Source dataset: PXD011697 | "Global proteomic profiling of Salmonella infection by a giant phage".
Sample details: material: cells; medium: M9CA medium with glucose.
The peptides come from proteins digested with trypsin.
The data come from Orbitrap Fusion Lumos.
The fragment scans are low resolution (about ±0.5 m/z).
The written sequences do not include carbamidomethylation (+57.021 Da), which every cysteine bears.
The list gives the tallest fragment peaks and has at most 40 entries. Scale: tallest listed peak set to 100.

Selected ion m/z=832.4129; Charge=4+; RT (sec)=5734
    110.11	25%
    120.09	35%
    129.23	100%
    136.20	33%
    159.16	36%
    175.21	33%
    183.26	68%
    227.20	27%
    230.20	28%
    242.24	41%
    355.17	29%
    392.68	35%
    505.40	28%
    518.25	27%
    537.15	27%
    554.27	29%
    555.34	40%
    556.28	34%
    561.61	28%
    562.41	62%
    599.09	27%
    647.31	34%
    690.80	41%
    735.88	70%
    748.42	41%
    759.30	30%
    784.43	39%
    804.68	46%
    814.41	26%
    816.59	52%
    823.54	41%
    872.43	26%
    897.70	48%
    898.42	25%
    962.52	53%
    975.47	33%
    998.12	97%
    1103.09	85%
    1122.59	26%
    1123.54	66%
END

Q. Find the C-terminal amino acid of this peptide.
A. R (arginine).

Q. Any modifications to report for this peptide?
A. Yes, it bears oxidation on M9.

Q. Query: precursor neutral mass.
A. Evaluating 4 × (m/z − 1.00728) gives 3325.622 Da.

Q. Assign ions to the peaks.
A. 175.21 is y1; 518.25 is y4; 647.31 is y5; 784.43 is y6; 897.70 is y7; 1123.54 is y9; 748.42 is y12 2+; 537.15 is y13 3+; 599.09 is y14 3+; 962.52 is y15 2+; 998.12 is y16 2+; 242.24 is b2; 975.47 is b8; 1122.59 is b9; 561.61 is b9 2+; 227.20 is b4-H2O 2+; 110.11 is immonium H; 120.09 is immonium F; 159.16 is immonium W

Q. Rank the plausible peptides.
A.
- LKNDFDLEM(ox)PIAEWLDKEPELHEETLR | 99%

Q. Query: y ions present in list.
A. y1, y4, y5, y6, y7, y9, y12, y13, y14, y15 and y16.

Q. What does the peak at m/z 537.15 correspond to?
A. m/z 537.15 is assigned as y13 3+, that is, the last 13 residues (LDKEPELHEETLR), charge 3+.

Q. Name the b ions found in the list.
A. b2, b8 and b9.

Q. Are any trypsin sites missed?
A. Uncut after K2 and K17; total 2.